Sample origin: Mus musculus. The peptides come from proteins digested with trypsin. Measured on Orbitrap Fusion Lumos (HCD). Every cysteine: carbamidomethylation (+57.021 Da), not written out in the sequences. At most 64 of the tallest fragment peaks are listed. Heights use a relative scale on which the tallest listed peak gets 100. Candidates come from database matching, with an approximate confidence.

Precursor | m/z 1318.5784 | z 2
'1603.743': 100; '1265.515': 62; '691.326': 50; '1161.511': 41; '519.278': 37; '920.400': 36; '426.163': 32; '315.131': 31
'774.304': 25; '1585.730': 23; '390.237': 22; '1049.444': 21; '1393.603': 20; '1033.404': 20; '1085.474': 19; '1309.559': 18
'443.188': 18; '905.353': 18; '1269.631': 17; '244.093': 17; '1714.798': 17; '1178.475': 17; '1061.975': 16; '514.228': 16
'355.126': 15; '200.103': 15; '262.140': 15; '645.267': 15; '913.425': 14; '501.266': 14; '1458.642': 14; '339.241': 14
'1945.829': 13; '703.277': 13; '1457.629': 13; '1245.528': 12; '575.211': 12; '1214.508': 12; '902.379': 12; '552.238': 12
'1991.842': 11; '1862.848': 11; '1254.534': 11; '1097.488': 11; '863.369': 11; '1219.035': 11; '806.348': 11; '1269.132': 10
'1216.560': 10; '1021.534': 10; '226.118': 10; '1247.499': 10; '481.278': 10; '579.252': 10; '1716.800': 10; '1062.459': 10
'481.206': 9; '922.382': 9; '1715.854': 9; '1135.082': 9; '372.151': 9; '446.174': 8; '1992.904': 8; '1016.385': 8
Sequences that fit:
- AQDGAAMEMQPLKSEEGGDGDEKDK 99%
Modified residues: none | Monoisotopic mass: 2635.1378 Da | Mass error: +1.7 ppm | Bond coverage: 21 of 24 | From protein: Plasma membrane calcium-transporting ATPase 1 (Atp2b1, G5E829) | Position in protein: 325-349 | Order not fixed by the main ion series: A1-Q2, P11-L12, G20-D21
Ion assignments: 262.140 -> y2 | 390.237 -> y3 | 519.278 -> y4 | 691.326 -> y6 | 806.348 -> y7 | 863.369 -> y8 | 920.400 -> y9 | 1049.444 -> y10 | 1178.475 -> y11 | 1265.515 -> y12 | 1393.603 -> y13 | 1603.743 -> y15 | 1862.848 -> y17 | 1061.975 -> y19++ | 1097.488 -> y20++ | 1161.511 -> y22++ | 1219.035 -> y23++ | 200.103 -> b2 | 315.131 -> b3 | 372.151 -> b4 | 443.188 -> b5 | 514.228 -> b6 | 645.267 -> b7 | 774.304 -> b8 | 905.353 -> b9 | 1033.404 -> b10 | 1945.829 -> b19 | 1245.528 -> b24++ | 501.266 -> y4-H2O | 902.379 -> y9-H2O | 1247.499 -> y12-H2O | 1585.730 -> y15-H2O | 1714.798 -> y16-NH3 | 355.126 -> b4-NH3 | 426.163 -> b5-NH3 | 1016.385 -> b10-NH3 | 1309.559 -> parent-H2O++ | 226.118 -> internal QP | 244.093 -> internal QD | 339.241 -> internal PLK